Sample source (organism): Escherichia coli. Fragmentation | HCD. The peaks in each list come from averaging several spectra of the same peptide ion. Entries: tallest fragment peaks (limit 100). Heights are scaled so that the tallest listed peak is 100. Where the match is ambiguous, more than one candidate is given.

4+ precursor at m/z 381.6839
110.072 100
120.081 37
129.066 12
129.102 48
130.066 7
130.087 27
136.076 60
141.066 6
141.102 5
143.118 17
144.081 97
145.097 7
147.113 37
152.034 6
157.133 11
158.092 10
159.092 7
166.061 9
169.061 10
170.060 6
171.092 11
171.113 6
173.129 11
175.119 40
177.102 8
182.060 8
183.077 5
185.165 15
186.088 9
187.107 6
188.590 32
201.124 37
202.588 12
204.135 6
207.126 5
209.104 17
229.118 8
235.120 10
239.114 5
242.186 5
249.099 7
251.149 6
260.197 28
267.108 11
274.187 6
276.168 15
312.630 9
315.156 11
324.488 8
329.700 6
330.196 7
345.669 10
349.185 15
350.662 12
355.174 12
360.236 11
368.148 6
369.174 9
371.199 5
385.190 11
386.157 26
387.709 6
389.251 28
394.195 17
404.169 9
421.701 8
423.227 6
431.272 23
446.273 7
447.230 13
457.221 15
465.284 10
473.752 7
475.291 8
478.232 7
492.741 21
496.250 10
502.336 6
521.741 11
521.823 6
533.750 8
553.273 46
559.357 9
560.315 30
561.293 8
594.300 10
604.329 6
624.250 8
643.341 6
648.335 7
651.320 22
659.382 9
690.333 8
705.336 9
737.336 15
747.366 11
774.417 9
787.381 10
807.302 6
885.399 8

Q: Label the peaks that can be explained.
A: 175.119 (y1 +R); 349.185 (y3 +SS); 496.250 (y4 +F); 553.273 (y5 +G); 690.333 (y6 +H); 345.669 (y6++); 787.381 (y7 +P); 394.195 (y7++); 315.156 (y11++++); 267.108 (b2 +HE); 404.169 (b3 +H); 202.588 (b3++); 624.250 (b5 +YG); 312.630 (b5++); 737.336 (b6 +I); 369.174 (b6++); 324.488 (b8+++ +PH); 158.092 (y1-NH3); 385.190 (y7-H2O++); 249.099 (b2-H2O); 386.157 (b3-H2O); 239.114 (a2); 110.072 (H immonium); 120.081 (F immonium); 136.076 (Y immonium)

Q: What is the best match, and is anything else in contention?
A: HEHYGIPHGFSSR
Confidence: 99%